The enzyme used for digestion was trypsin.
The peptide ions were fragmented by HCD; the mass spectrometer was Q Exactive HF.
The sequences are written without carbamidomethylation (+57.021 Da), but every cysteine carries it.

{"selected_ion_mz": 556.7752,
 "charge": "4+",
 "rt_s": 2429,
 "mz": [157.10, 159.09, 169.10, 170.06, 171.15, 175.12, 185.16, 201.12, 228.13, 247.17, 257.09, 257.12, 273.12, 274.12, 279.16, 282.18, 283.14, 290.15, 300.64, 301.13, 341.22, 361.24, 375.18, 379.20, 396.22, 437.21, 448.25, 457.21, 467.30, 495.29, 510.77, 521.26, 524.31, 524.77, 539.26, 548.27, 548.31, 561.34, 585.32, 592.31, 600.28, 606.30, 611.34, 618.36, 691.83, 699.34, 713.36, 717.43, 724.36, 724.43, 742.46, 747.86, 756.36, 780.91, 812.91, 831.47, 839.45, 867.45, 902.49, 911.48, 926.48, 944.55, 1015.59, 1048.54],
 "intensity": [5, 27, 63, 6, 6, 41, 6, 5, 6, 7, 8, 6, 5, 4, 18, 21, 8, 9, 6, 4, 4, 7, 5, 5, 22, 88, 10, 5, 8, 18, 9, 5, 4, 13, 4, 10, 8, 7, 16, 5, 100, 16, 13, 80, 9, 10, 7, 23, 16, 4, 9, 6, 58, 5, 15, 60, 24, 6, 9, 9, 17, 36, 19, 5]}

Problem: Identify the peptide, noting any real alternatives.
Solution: AM[Oxidation]RPLPTQHYWNIYFDR (99%)

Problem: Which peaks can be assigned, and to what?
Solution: [(600.28, "y4"), (437.21, "y3"), (756.36, "b12++"), (175.12, "y1"), (159.09, "imm(W)"), (606.30, "b10++"), (585.32, "b5"), (812.91, "b13++"), (524.77, "b9++"), (699.34, "b11++"), (290.15, "y2"), (911.48, "b8"), (713.36, "y5"), (747.86, "b12-NH3++"), (300.64, "y4++"), (228.13, "internal-NI"), (273.12, "y2-NH3"), (375.18, "b3"), (1048.54, "b9"), (301.13, "internal-HY")]